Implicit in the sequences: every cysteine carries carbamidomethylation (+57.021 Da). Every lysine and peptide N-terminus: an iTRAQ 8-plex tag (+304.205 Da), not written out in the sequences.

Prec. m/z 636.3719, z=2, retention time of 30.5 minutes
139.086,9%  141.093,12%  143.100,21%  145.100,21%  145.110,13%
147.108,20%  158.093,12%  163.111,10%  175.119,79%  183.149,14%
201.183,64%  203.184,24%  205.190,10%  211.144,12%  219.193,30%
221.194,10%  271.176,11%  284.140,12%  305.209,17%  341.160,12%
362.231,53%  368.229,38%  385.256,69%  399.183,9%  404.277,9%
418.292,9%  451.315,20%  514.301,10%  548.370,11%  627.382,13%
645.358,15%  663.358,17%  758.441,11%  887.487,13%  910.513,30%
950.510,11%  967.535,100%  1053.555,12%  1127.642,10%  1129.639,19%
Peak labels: 175.119 -> y1 +R, 385.256 -> y3 +PL, 514.301 -> y4 +E, 627.382 -> y5 +L, 910.513 -> y7 +PW, 362.231 -> b1 +G, 645.358 -> b3 +PW, 758.441 -> b4 +L, 887.487 -> b5 +E, 158.093 -> y1-17, 271.176 -> y2-17, 368.229 -> y3-17
Best hit: GPWLEPLR
Probability: 0.99
Modifications: only the fixed ones; Molecular formula: C53[13C]7H94N15[15N]O14; Calculated monoisotopic mass: 1270.7341 Da; Intensity explained: 40%; Bond coverage: 5 of 7; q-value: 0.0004; Taxon: Microcystis aeruginosa; Precursor neutral mass: 1270.729 Da; Residues the ladder does not order: P2-W3, P6-L7

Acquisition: Taxon: Microcystis aeruginosa. Experimental condition: strain: FACHB-905; material: cells; medium: BG-11 with varied phosphorus; time: 7 days; mixed conditions: phosphorus 5.4 mg/L (2 replicates), 0.054 mg/L (3 replicates), 0 mg/L (3 replicates); fraction: SCX fraction 5. For digestion, trypsin was used. Acquisition details: instrument Q Exactive HF, fragmentation HCD.